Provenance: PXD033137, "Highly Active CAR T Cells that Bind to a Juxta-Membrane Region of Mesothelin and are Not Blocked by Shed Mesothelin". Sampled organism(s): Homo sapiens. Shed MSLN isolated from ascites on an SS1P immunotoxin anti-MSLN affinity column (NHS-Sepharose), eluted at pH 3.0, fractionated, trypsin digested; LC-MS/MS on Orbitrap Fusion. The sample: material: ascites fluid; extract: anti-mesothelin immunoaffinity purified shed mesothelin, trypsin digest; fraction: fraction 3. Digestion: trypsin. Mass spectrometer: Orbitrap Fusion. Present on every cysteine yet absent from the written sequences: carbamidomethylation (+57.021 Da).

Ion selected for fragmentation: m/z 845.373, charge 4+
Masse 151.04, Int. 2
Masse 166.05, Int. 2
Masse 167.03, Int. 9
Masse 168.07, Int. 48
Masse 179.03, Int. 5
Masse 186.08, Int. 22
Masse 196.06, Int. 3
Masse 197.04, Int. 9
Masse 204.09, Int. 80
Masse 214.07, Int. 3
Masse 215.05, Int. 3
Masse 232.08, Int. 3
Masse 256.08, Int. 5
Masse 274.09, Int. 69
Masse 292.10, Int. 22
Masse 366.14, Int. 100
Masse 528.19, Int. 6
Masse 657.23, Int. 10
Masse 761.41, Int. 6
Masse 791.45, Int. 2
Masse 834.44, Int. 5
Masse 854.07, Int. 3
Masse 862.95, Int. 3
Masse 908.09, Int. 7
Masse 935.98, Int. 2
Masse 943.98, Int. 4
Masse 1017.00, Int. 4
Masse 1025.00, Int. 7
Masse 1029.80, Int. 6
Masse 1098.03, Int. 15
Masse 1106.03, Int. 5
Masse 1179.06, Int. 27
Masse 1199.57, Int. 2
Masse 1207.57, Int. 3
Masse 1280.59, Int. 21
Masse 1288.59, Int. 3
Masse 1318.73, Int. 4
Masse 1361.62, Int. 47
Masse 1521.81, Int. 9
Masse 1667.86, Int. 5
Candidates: unknown